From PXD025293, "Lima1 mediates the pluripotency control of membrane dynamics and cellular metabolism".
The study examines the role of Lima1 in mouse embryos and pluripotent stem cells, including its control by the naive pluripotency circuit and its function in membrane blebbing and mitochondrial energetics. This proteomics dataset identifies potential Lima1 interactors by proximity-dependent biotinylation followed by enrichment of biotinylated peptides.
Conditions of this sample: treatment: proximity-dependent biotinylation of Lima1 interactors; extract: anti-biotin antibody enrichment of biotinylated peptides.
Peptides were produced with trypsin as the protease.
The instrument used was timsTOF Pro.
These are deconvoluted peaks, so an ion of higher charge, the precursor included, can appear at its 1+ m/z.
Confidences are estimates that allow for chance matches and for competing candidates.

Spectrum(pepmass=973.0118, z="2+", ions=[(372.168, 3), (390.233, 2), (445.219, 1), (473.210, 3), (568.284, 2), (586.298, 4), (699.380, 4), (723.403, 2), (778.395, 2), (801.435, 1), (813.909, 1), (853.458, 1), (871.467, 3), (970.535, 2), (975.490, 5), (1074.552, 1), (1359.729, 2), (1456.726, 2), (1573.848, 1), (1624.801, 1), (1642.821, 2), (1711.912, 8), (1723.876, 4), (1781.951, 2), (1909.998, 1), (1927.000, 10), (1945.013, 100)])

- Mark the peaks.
  y4 390.233
y7 723.403
y9 975.490
y10 1074.552
y13 1359.729
y15 1573.848
y17 1781.951
b3 372.168
b4 473.210
b5 586.298
b6 699.380
b8 871.467
b9 970.535
b13 1456.726
b14 2+ 778.395
b15 1642.821
b5-H2O 568.284
b8-H2O 853.458
b15-H2O 1624.801
b16-H2O 1723.876
a4 445.219
parent 1945.013

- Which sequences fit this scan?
  - YAHTLITAVHDSFVSVGK, firm

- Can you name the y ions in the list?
  y4, y7, y9, y10, y13, y15 and y17.

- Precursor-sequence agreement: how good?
  Theoretical m/z 973.0125; mass error -0.8 ppm.

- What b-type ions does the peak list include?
  b3, b4, b5, b6, b8, b9, b13, b14 and b15.